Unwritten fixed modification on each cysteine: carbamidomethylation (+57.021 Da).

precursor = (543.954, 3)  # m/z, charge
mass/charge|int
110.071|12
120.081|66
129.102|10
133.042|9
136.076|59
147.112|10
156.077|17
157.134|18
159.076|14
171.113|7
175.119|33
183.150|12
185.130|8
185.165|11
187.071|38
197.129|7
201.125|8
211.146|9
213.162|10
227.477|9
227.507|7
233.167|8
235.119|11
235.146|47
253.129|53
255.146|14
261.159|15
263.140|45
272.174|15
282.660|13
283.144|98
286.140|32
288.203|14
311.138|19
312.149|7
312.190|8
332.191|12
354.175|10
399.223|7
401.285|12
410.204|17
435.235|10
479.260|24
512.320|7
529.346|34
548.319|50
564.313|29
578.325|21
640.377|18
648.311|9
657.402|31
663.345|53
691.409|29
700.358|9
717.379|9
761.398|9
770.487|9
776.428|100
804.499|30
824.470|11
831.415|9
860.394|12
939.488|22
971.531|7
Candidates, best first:
  AKELEECLQQLLR, 90%
Modified residues: only the fixed ones; Chemical formula: C69H120N20O23S; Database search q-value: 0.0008; Species: Bos taurus; Precursor neutral mass: 1628.840 Da
Fragment matches: 175.12 y1 +R, 288.20 y2 +L, 401.29 y3 +L, 529.35 y4 +Q, 657.40 y5 +Q, 770.49 y6 +L, 700.36 b6, 860.39 b7 +C, 512.32 y4-NH3, 640.38 y5-NH3, 133.04 Imm-C(cam)
Further peaks fit a co-eluting peptide: FYLDLYPR, 2+, precursor 543.78. Ions: 272.17 y2, 311.14 b2, 435.24 y3, 548.32 y4, 663.35 y5, 776.43 y6, 939.49 y7

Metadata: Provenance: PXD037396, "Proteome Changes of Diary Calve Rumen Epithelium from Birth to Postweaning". The sample was prepared from Bos taurus. Sample conditions: strain: Holstein; material: rumen epithelium. Digestion was done with trypsin. Instrument and fragmentation method: Q Exactive HF, HCD.